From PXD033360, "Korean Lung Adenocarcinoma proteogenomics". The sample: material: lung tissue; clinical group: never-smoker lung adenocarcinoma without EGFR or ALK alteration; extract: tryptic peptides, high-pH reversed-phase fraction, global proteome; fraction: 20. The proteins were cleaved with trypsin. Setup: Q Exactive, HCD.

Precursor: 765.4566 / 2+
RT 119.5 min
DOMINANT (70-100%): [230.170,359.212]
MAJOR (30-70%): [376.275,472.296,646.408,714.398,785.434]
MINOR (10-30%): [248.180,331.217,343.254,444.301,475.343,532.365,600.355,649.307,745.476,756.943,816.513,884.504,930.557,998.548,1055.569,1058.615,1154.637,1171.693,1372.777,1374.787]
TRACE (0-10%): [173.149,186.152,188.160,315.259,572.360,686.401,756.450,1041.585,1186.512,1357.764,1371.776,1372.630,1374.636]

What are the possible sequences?
[TMT6plex]-EIQNAVNGVK[TMT6plex]
Probability: 99%
Other contenders: none in contention

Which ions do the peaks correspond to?
- y(1)+, 376.275
- y(2)+, 475.343
- y(3)+, 532.365
- y(4)+, 646.408
- y(5)+, 745.476
- y(6)+, 816.513
- y(7)+, 930.557
- y(8)+, 1058.615
- y(9)+, 1171.693
- b(1)+, 359.212
- b(2)+, 472.296
- b(3)+, 600.355
- b(4)+, 714.398
- b(5)+, 785.434
- b(6)+, 884.504
- b(7)+, 998.548
- b(8)+, 1055.569
- b(9)+, 1154.637
- y(8)-NH3+, 1041.585
- a(1)+, 331.217
- a(2)+, 444.301
- a(3)+, 572.360
- a(4)+, 686.401
- precursor-H2O++, 756.450
- precursor-NH3++, 756.943
- intact tag, 230.170

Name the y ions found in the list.
y1, y2, y3, y4, y5, y6, y7, y8 and y9.